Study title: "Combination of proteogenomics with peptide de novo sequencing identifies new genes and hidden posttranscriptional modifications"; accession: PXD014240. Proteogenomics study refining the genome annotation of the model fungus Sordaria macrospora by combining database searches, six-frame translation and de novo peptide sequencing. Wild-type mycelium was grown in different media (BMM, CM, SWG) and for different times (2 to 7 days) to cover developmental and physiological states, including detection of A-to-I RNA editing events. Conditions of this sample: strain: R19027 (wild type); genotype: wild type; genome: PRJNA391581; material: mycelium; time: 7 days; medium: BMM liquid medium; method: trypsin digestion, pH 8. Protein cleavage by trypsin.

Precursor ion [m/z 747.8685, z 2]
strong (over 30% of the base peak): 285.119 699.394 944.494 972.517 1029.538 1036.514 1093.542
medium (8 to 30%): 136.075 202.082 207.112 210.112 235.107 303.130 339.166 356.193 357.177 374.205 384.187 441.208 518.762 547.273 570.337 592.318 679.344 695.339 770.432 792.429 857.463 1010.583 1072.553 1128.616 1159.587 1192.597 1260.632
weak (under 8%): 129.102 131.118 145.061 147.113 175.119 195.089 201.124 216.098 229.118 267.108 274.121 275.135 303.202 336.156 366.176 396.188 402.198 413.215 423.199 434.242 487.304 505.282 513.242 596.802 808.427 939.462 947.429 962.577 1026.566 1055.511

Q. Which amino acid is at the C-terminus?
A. R (arginine).

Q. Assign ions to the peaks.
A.
Imm-Y	136.075
y1	175.119
a2	207.112
b2	235.107
int(SQS-H2O)	285.119
int(SQS)	303.130
b3	336.156
y6	699.394
y7	770.432
y8	857.463
y9	944.494
y10	1072.553
y11	1159.587
y12	1260.632

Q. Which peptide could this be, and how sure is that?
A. AYTSQSSAPWGLAR
Confidence: 99%

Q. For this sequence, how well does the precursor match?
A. The calculated m/z equals 747.8704; accordingly, the error equals -2.6 ppm.

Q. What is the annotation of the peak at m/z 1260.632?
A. Ion y12 is the peak at m/z 1260.632: the last 12 residues (TSQSSAPWGLAR), charge 1+.

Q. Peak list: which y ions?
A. y1, y6, y7, y8, y9, y10, y11 and y12.